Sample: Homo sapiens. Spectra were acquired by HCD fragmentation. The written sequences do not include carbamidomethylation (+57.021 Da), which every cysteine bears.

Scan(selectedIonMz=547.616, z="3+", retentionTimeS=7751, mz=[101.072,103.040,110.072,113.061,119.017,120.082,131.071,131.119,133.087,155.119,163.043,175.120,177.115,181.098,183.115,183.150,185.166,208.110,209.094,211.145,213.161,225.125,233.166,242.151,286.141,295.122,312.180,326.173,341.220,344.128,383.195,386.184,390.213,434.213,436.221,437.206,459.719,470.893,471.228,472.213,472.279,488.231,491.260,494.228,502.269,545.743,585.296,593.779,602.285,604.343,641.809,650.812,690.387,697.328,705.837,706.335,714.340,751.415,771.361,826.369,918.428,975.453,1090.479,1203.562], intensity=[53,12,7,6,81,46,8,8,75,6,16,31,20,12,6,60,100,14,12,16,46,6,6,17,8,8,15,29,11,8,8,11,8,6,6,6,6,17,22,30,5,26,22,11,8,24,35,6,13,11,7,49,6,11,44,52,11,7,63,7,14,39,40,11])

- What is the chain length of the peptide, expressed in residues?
  14 residues long.

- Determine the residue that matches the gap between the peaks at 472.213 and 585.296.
  The gap equals 113.083 and corresponds to leucine or isoleucine (L/I), which has a residue mass of 113.084.

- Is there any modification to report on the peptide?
  No modification to report.

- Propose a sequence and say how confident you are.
  VLQPLDGFGELCHR [99%]

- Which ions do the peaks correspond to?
  101.072: immonium Q | 110.072: immonium H | 120.082: immonium F | 175.120: y1+ | 183.150: int(PL-CO) | 185.166: a2+ | 211.145: int(PL) | 213.161: b2+ | 242.151: int(LQ) | 286.141: int(LDG) | 312.180: y2+ | 326.173: int(PLD) | 341.220: b3+ | 383.195: int(PLDG) | 386.184: y6++ | 434.213: y11+++ | 459.719: y7++ | 472.213: y3+ | 488.231: y8++ | 545.743: y9++ | 585.296: y4+ | 602.285: y10++ | 641.809: y11-H2O++ | 650.812: y11++ | 705.837: y12-H2O++ | 706.335: y12-NH3++ | 714.340: y5+ | 771.361: y6+ | 918.428: y7+ | 975.453: y8+ | 1090.479: y9+ | 1203.562: y10+